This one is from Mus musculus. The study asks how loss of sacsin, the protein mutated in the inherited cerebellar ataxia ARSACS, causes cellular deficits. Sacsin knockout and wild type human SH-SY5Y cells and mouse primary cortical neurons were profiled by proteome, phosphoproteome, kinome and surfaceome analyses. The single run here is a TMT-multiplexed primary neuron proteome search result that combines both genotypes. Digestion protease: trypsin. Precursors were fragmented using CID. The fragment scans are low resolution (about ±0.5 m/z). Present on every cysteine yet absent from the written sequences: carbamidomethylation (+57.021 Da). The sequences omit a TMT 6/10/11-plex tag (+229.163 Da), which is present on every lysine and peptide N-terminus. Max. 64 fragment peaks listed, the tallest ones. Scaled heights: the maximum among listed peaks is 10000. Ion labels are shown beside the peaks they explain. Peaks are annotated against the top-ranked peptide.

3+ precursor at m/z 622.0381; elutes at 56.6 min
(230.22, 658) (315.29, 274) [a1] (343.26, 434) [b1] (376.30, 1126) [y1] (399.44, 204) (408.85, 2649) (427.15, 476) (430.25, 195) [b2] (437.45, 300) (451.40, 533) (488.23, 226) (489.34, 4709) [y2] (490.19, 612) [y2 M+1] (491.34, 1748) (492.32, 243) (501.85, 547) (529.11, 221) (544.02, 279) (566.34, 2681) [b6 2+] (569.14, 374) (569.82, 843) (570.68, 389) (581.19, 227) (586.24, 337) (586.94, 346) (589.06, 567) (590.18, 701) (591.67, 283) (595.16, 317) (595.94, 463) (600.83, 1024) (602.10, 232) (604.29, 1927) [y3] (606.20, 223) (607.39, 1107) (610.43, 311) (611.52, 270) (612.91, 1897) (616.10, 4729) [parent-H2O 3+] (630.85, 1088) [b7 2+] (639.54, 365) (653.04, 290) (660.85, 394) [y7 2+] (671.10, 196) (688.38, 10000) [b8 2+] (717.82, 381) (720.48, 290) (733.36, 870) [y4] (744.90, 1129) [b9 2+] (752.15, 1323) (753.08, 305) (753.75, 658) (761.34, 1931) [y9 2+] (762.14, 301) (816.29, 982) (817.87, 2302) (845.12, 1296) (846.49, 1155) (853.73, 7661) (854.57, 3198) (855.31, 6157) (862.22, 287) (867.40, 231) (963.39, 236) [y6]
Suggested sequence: LSNKTEEDIK
Chance of being right: 0.99
PTMs: only the fixed ones
Formula: C73[13C]12H145N16[15N]3O26
Theoretical neutral mass: 1863.0922 Da
Error: +0.2 ppm
Share of listed intensity explained: 42%
Cleavages seen: 8 of 9
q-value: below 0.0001
Protein: Growth arrest-specific protein 7 (Gas7, Q60780)
Taxon: Mus musculus
Measured neutral mass: 1863.092 Da